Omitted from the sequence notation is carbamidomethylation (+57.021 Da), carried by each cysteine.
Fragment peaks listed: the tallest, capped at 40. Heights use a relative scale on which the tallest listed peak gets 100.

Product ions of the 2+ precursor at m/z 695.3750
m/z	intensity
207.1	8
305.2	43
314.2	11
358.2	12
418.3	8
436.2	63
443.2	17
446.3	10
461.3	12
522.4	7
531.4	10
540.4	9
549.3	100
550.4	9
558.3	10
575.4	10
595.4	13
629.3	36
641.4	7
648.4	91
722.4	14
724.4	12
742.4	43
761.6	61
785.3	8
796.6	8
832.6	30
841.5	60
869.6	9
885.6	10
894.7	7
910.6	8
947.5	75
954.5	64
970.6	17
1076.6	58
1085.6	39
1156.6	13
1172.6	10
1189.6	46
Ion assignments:
305.2 y3 +SAK
436.2 y4 +M
549.3 y5 +L
648.4 y6 +V
761.6 y7 +L
832.6 y8 +A
947.5 y9 +D
1076.6 y10 +E
1189.6 y11 +L
595.4 y11++
314.2 b3 +AEL
443.2 b4 +E
558.3 b5 +D
629.3 b6 +A
742.4 b7 +L
841.5 b8 +V
954.5 b9 +L
1085.6 b10 +M
1172.6 b11 +S
418.3 y4-H2O
531.4 y5-H2O
540.4 b5-H2O
724.4 b7-H2O
550.4 y5 iso1
Proposed sequence: AELEDALVLMSAK
ID confidence: 0.99
Other contenders: none in contention
Error: +9.6 ppm
Intensity explained: 85%
Cleavages seen: 10 of 12
Taxon: Leishmania donovani
Stretches of unproven order: A1-E2, A12-K13

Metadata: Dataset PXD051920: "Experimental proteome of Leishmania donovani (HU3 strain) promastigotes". The biological material was derived from Leishmania donovani. Sample details: strain: HU3; material: promastigote cells; time: mid-logarithmic growth phase; medium: RPMI with 10% fetal bovine serum and hemin. Proteins were digested with trypsin. The experiment used LTQ Orbitrap Velos as its mass spectrometer. Fragments were measured at unit resolution, so match them within 0.5 m/z.